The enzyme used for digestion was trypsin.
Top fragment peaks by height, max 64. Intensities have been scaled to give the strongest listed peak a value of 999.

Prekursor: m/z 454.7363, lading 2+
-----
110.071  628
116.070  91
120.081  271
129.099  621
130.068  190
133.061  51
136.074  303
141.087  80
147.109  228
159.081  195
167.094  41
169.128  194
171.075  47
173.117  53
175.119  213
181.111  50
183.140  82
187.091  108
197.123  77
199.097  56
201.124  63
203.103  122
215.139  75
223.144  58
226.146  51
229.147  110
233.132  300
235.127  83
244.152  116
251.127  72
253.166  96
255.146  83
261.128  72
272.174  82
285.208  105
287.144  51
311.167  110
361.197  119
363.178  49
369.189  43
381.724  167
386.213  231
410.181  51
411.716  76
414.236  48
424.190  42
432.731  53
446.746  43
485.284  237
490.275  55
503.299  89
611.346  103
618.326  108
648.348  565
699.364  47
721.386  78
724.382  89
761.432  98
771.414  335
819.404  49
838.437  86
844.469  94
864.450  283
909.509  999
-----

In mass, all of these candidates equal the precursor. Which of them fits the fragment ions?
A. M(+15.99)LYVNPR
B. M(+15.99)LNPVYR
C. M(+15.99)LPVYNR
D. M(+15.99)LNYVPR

M(+15.99)LYVNPR, labeled A.

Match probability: 99%
Peaks accounted for: y1 = 175.12, y2 = 272.17, y3 = 386.21, y4 = 485.28, y5 = 648.35, y6 = 761.43, b2 = 261.13, b3 = 424.19, y2-NH3 = 255.15, y3-NH3 = 369.19, a2 = 233.13, Imm-Y = 136.07